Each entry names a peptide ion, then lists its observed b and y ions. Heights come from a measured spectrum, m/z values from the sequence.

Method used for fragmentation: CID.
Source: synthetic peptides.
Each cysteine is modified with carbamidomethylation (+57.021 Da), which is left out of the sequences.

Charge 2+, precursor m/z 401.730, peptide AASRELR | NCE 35
143.0815 23 b2
175.1190 172 y1
230.1135 4 b3
258.1323 10 b5++
288.2030 999 y2
330.6930 38 y5++
366.2116 45 y6++
386.2146 87 b4
417.2456 176 y3
515.2573 577 b5
573.3467 3 y4
628.3413 116 b6
660.3787 4 y5
731.4158 1 y6

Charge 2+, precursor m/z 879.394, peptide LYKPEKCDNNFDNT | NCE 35
277.1547 15 b2
349.1354 5 y3
405.2496 48 b3
460.2390 15 b7++
496.2038 42 y4
502.3024 17 b4
564.2247 2 y9++
574.7739 13 b9++
610.2467 29 y5
628.7460 13 y10++
631.3450 123 b5
677.2724 36 y11++
705.3295 145 b11++
724.2897 143 y6
741.3199 616 y12++
759.4399 64 b6
762.8430 969 b12++
819.8645 800 b13++
822.8516 122 y13++
919.4706 35 b7
999.3472 56 y8
1034.4976 305 b8
1127.4423 97 y9
1148.5405 79 b9
1256.4849 26 y10
1262.5834 105 b10
1353.5376 999 y11
1409.6519 72 b11
1481.6326 34 y12
1524.6787 57 b12
1644.6959 1 y13

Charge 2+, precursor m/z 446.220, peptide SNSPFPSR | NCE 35
175.1190 12 y1
202.0822 472 b2
253.6397 10 y4++
262.1510 25 y2
289.1143 447 b3
302.1661 71 y5++
345.6821 338 y6++
359.2037 282 y3
386.1670 12 b4
402.7036 11 y7++
506.2722 61 y4
533.2354 112 b5
603.3250 999 y5
630.2882 11 b6
690.3569 504 y6
717.3203 5 b7

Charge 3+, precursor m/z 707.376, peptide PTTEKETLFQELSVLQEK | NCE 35
199.1077 9 b2
259.1526 34 y4++
276.1554 184 y2
279.1501 2 b5++
300.1554 30 b3
394.1953 26 b7++
404.2140 292 y3
408.7449 65 y7++
429.1980 113 b4
450.7373 85 b8++
473.2662 46 y8++
517.2980 804 y4
524.2715 115 b9++
537.2955 141 y9++
557.2930 212 b5
588.3008 325 b10++
610.8297 202 y10++
616.3665 562 y5
652.8221 999 b11++
667.3718 45 y11++
686.3356 298 b6
703.3985 59 y6
717.8956 21 y12++
752.8801 254 b13++
782.4169 16 y13++
787.3832 96 b7
802.4143 278 b14++
816.4825 823 y7
846.4644 97 y14++
858.9564 367 b15++
900.4673 321 b8
910.9857 141 y15++
922.9857 172 b16++
945.5251 733 y8
961.5095 752 y16++
987.5070 164 b17++
1012.0333 200 y17++
1047.5356 291 b9
1073.5837 271 y9
1175.5942 84 b10
1220.6521 67 y10
1304.6368 35 b11
1333.7362 8 y11
1417.7209 11 b12
1434.7838 2 y12
1504.7529 1 b13
1563.8264 3 y13
1603.8214 4 b14
1716.9054 1 b15